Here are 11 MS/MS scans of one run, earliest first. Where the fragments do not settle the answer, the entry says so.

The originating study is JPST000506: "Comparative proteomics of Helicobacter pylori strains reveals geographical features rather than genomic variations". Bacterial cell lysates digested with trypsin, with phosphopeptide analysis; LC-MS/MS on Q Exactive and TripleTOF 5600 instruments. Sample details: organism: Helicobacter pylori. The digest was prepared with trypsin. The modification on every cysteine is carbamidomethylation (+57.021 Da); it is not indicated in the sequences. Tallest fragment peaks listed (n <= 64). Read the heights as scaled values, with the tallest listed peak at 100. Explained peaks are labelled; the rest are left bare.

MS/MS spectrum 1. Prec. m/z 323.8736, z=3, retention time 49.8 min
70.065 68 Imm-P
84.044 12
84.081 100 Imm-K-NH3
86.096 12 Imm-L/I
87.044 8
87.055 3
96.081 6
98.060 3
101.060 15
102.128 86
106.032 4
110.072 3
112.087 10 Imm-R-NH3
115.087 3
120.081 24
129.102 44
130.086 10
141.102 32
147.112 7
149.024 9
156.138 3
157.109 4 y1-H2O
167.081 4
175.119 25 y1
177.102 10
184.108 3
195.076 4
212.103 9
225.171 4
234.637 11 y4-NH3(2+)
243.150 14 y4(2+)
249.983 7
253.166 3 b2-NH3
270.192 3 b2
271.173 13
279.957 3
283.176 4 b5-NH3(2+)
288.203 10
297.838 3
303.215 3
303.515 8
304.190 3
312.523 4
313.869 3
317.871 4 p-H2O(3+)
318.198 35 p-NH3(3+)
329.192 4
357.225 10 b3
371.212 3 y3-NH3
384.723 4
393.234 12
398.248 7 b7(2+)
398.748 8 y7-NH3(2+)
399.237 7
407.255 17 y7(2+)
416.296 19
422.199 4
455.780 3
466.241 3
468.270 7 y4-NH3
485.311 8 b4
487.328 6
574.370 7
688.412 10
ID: RLSKPGRR (confidence 0.75)

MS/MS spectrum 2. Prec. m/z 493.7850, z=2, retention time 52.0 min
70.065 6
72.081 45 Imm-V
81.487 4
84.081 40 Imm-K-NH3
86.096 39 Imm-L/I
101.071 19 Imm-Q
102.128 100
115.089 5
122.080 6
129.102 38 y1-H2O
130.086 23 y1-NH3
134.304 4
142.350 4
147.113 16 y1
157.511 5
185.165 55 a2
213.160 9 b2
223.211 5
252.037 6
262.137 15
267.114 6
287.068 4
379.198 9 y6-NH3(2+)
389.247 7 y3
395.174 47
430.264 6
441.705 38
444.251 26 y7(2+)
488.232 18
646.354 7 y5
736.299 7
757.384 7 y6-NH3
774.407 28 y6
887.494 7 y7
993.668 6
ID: VLQEQNKK (confidence 0.90)
Error: -0.2 ppm; Share of listed intensity explained: 56%; Backbone bonds with an ion: 5 of 7; Residues the ladder does not order: E4-Q5, N6-K7

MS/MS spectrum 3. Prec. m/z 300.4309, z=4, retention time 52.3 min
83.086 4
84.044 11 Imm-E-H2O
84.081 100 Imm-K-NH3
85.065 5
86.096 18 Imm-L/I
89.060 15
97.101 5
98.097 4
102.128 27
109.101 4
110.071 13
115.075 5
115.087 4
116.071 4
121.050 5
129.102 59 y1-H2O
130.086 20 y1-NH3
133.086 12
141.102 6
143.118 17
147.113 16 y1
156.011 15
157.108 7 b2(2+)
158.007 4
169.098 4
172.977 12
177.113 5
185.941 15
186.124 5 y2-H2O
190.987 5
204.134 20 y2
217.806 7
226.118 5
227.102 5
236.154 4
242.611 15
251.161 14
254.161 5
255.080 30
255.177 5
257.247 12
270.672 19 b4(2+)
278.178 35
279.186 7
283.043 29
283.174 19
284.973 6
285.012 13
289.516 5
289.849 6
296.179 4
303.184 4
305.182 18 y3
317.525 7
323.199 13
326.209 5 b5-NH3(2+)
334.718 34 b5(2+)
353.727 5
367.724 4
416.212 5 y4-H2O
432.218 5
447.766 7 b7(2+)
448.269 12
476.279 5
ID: RRLNKPETGK (confidence 0.95)
Error: +0.2 ppm; Share of listed intensity explained: 42%; Backbone bonds with an ion: 6 of 9; Residues the ladder does not order: L3-N4, P6-E7

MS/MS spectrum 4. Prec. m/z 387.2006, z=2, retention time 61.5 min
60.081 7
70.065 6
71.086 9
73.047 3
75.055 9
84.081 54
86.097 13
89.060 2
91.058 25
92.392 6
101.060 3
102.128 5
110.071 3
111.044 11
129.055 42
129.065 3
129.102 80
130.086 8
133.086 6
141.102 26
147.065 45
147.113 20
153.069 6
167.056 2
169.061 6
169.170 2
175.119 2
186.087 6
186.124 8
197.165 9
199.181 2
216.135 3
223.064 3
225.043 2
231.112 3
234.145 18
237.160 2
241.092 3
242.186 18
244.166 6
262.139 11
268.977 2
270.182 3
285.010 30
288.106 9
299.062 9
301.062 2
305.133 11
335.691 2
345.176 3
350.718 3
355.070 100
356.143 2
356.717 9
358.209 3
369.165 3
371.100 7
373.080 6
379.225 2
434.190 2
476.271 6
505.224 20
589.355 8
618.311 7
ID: no confident match

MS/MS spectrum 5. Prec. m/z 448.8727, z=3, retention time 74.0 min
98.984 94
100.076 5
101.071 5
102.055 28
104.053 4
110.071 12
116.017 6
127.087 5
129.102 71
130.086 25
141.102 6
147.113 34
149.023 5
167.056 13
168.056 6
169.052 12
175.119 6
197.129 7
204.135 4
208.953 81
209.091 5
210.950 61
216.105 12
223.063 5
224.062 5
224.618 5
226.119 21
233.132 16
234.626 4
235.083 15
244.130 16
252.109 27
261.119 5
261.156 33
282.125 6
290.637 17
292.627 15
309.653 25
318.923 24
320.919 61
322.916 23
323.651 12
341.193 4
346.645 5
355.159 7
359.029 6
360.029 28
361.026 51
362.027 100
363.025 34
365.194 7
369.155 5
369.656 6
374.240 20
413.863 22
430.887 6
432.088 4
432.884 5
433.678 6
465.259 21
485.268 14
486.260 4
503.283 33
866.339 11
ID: unidentified

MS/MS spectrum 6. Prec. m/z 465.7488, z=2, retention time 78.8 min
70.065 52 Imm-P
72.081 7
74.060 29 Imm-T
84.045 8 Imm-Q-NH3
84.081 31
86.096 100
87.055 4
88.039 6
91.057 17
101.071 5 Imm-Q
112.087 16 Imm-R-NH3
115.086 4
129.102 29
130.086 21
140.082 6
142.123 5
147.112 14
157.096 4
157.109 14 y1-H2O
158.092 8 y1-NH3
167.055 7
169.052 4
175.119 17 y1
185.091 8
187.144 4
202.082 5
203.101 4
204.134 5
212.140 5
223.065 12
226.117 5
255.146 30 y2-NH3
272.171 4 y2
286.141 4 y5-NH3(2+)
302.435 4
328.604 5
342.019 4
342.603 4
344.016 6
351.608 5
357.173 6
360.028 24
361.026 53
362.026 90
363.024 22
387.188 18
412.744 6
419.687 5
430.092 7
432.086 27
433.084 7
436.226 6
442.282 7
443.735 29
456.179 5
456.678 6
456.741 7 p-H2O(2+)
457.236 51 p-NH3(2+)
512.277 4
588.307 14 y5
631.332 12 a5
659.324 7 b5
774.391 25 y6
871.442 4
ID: RWSQTPR (confidence 0.60)

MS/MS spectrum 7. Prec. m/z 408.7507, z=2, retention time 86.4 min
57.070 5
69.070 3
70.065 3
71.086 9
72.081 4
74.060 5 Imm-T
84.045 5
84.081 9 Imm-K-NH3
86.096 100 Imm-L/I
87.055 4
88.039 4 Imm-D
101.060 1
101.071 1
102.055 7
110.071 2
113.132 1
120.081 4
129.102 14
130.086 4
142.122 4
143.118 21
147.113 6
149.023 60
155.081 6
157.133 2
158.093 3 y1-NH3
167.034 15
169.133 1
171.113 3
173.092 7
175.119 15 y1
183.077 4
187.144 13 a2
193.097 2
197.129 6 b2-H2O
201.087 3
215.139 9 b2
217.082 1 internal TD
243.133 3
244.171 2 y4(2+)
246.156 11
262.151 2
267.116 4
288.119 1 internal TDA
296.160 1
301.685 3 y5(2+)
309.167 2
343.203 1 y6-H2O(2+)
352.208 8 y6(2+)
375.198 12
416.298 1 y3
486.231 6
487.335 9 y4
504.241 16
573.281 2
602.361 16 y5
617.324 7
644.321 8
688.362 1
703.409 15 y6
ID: ITDALKR (confidence 0.35); alternatively LTDALKR (confidence 0.35)

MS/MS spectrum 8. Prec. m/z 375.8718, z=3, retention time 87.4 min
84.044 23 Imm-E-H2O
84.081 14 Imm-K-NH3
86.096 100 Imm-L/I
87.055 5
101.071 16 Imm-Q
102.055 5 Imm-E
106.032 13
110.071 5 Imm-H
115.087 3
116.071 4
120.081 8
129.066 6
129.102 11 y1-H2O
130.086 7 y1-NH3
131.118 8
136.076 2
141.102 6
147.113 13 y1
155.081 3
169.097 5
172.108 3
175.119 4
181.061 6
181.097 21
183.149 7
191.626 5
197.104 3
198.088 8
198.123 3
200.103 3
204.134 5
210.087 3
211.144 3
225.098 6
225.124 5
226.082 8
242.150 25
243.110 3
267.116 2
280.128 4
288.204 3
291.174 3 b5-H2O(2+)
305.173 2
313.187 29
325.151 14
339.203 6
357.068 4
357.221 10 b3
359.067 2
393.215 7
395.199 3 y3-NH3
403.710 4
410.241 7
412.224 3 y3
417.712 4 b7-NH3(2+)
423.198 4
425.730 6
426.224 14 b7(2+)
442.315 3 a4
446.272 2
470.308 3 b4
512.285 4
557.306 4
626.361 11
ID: RLSLEDHQK (confidence 0.45)

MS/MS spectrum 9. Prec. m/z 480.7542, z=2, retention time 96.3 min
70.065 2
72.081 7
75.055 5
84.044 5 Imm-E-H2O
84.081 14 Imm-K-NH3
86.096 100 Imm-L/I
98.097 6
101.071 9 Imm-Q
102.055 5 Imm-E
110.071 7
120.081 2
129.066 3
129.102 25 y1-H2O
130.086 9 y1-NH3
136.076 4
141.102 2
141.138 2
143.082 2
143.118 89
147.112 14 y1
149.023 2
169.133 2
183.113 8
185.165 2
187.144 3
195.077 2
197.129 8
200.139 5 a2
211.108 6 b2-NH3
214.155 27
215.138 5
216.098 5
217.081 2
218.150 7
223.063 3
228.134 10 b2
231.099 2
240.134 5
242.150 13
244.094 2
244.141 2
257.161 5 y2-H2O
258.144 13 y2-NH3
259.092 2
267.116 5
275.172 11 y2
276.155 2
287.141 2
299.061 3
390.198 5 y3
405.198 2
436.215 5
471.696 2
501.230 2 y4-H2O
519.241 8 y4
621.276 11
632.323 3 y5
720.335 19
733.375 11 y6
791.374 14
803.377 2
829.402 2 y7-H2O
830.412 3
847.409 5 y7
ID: INTLEDQK (confidence 0.99)
Error: +1.5 ppm; Share of listed intensity explained: 47%; Backbone bonds with an ion: 7 of 7; Residues the ladder does not order: none

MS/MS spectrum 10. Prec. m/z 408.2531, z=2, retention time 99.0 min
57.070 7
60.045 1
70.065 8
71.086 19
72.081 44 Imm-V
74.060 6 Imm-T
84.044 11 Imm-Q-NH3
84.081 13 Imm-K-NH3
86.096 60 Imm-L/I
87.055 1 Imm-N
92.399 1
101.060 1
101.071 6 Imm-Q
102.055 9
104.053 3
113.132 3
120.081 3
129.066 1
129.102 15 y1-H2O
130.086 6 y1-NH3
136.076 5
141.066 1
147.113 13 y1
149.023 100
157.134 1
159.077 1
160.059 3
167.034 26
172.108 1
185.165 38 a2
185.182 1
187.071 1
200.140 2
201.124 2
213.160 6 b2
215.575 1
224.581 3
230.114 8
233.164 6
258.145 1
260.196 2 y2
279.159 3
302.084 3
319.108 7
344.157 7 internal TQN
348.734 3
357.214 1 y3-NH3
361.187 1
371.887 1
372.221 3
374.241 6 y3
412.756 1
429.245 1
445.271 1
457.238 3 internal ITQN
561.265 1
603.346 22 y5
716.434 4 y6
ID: VITQNIK (confidence 0.75)

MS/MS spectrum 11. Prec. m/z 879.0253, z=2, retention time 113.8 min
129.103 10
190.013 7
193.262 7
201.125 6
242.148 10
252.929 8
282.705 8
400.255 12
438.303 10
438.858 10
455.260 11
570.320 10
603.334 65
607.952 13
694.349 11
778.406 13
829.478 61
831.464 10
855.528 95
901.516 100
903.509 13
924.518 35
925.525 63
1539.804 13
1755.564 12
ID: none found